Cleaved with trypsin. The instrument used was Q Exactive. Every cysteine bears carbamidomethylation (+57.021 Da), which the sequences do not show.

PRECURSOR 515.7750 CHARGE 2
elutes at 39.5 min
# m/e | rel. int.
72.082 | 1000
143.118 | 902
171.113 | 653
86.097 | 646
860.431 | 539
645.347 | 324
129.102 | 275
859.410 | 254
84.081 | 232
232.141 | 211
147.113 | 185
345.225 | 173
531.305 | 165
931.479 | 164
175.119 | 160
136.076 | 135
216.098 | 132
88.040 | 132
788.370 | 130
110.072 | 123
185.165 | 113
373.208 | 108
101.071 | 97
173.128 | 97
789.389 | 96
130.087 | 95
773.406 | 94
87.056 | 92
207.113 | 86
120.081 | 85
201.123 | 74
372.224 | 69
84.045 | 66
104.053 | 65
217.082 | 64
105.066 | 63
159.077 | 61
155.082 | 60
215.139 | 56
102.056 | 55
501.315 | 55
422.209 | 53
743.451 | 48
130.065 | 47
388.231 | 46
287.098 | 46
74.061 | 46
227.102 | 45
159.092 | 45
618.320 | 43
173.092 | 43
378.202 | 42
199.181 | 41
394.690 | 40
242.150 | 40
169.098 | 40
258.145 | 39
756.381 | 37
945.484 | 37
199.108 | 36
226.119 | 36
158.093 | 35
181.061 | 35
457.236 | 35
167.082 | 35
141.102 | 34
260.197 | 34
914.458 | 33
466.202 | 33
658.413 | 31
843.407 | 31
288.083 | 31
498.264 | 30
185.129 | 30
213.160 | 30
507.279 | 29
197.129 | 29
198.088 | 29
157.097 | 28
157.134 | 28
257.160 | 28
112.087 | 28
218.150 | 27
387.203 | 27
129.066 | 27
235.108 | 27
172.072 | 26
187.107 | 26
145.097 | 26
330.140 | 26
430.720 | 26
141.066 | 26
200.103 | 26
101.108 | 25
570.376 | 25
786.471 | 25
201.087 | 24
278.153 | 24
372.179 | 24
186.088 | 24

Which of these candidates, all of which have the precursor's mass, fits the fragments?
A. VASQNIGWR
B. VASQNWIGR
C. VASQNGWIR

B, VASQNWIGR. For the b and y ions, the match counts are 10 for A, 12 for B and 10 for C.

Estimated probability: 99%
Ions assigned:
72.082  Imm-V
84.045  Imm-Q-NH3
86.097  Imm-L/I
87.056  Imm-N
101.071  Imm-Q
112.087  Imm-R-NH3
141.066  internal-AS-H2O
143.118  a2
158.093  y1-NH3
159.077  internal-AS
159.092  Imm-W
171.113  b2
175.119  y1
198.088  internal-SQ-H2O
216.098  internal-SQ
232.141  y2
258.145  b3
330.140  internal-SQN
345.225  y3
387.203  y6++
422.209  y7-NH3++
430.720  y7++
457.236  y8-H2O++
531.305  y4
645.347  y5
756.381  y6-NH3
773.406  y6
843.407  y7-NH3
860.431  y7
931.479  y8